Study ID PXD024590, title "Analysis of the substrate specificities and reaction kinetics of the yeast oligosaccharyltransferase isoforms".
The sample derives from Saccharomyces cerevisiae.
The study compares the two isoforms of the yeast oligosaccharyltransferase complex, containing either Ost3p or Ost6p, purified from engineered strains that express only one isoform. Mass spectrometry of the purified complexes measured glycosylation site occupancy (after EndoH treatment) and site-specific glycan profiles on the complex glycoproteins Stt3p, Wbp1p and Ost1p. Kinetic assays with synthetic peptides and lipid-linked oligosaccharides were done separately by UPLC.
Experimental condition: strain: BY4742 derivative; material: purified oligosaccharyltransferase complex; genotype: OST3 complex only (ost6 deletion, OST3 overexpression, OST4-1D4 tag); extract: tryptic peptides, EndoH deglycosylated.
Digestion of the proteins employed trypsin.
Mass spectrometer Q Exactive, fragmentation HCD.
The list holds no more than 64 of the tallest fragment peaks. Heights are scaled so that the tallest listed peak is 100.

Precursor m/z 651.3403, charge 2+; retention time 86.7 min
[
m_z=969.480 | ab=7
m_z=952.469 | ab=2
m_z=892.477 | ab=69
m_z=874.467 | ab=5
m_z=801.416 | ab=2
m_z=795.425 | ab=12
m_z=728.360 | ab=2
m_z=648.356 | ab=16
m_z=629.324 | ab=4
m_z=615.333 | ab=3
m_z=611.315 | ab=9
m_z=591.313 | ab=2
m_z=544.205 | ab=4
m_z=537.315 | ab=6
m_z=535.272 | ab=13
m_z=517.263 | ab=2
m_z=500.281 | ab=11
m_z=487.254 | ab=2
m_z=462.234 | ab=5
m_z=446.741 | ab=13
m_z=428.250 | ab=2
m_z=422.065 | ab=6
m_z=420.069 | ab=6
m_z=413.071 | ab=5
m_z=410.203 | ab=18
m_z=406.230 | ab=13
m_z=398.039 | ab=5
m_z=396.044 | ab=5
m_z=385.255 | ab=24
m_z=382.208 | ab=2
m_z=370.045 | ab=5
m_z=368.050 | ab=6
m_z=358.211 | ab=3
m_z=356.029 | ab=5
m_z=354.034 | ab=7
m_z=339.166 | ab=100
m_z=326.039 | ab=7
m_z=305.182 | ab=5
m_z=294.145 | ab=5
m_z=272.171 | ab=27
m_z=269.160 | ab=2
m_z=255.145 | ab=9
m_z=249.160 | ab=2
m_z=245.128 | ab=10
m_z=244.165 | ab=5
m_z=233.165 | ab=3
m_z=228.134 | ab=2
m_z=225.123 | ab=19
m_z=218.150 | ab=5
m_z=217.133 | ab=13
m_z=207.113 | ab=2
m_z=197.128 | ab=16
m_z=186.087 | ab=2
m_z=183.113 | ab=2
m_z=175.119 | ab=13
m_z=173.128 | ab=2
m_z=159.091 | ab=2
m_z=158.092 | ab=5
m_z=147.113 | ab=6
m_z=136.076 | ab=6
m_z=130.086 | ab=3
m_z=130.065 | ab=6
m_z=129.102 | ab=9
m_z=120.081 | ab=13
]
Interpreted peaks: 147.113 = y1 +K, 218.150 = y2 +A, 305.182 = y3 +S, 406.230 = y4 +T, 535.272 = y5 +E, 648.356 = y6 +L, 795.425 = y7 +F, 892.477 = y8 +P, 446.741 = y8^2, 225.123 = b2 +(pyro)-QL, 339.166 = b3 +N, 410.203 = b4 +A, 129.102 = y1-H2O, 130.086 = y1-NH3, 517.263 = y5-H2O, 874.467 = y8-H2O, 207.113 = b2-H2O, 197.128 = a2, 382.208 = a4, 158.092 = internal NA-CO, 186.087 = internal NA, 217.133 = internal PF-CO, 228.134 = internal LN, 245.128 = internal PF, 358.211 = internal PFL, 487.254 = internal PFLE, 120.081 = immonium F
Potential peptides:
- (pyro)-QLNAPFLETSAK - 0.99
Elemental formula: C59H92N14O19 | Theoretical neutral mass: 1300.6663 Da | Precursor mass error: -0.2 ppm | Share of listed intensity explained: 63% | Bonds covered: 10 of 11 | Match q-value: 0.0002 | Source protein: Ras-like protein 1 (RAS1, P01119) | Species: Saccharomyces cerevisiae | Precursor neutral mass: 1300.666 Da | Order taken from the database: Q1-L2